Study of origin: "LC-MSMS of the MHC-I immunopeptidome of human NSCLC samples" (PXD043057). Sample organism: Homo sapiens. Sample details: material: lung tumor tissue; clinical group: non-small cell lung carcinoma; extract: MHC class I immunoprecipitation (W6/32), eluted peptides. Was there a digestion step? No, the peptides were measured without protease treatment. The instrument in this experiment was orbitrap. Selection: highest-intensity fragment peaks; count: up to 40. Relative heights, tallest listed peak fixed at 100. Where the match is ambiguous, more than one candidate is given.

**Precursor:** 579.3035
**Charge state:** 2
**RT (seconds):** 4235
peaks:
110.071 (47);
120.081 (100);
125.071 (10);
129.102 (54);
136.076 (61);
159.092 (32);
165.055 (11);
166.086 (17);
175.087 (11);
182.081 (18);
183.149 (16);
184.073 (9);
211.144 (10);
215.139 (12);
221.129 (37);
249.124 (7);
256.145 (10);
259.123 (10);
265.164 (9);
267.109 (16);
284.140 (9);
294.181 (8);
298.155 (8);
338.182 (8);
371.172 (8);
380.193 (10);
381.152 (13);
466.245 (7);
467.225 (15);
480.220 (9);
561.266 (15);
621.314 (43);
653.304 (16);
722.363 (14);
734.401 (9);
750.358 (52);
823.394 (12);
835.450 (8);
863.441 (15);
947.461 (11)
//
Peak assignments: y(1) +Y (182.081) | y(4) +HEL (561.266) | y(7) +WSI (947.461) | b(2) +LP (211.144) | b(6) (734.401) | b(7) +E (863.441) | b(4)-H2O (466.245) | a(2) (183.149) | a(7) (835.450) | internal SIH (338.182) | internal PWS (371.172) | internal IHE (380.193) | internal SIHE (467.225) | internal PWSIH (621.314) | internal PWSIHE (750.358) | H immonium (110.071) | Y immonium (136.076) | W immonium (159.092)
Possible identities:
* LPWSIHELY, probability 0.99
Monoisotopic mass: 1156.5917 Da | Matched intensity: 49% | Cleavages seen: 5 of 8 | Species: Homo sapiens